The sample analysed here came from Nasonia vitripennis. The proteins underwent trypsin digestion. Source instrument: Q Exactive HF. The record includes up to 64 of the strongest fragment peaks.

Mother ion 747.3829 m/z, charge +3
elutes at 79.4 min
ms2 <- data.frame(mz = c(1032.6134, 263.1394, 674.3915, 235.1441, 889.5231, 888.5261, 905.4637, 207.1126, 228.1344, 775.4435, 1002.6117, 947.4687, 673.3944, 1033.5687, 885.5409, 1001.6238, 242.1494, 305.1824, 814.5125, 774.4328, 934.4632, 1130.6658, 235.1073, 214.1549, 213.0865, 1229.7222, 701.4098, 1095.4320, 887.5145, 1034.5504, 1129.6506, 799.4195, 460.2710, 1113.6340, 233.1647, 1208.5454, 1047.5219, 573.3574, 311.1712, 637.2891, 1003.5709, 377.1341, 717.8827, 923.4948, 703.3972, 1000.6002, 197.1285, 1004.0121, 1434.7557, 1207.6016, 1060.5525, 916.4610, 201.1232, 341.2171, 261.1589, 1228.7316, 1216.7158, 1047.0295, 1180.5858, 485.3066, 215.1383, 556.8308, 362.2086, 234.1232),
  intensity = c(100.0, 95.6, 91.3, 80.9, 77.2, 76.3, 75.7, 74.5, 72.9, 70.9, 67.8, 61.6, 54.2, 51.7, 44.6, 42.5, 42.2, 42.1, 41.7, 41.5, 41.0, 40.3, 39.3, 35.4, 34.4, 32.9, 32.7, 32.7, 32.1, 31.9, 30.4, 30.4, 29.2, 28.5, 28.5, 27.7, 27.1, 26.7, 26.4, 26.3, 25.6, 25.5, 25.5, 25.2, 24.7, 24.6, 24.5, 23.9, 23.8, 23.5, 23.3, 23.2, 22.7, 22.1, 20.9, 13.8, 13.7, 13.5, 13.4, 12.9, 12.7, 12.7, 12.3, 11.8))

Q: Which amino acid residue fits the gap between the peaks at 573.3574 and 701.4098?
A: The gap equals 128.0524 and corresponds to glutamine (Q), which has a residue mass of 128.0586.

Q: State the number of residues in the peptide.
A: It has 20 residues.

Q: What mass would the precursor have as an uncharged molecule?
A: From (m/z − 1.00728) × 3 we get 2239.127 Da.

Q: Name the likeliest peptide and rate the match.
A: {"FSC(+57.02)GAYSHNAIFALQLELAK": "90%"}

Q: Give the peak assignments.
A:
y(2)-NH3	201.1232
a(2)	207.1126
b(2)	235.1073
b(3)-H2O	377.1341
y(4)	460.2710
y(5)	573.3574
y(6)	701.4098
y(7)	814.5125
y(8)	885.5409
y(17)++	923.4948
y(9)	1032.6134
y(19)++	1047.0295
b(19)++	1047.5219
b(10)	1095.4320
y(11)	1216.7158
Probable second peptide in the scan: VAEEHAPSIVFIDEIDAVGTK (3+, m/z 747.38): y(3) 305.1824, b(6) 637.2891, y(7) 703.3972, b(9) 934.4632, y(9) 947.4687, y(10) 1060.5525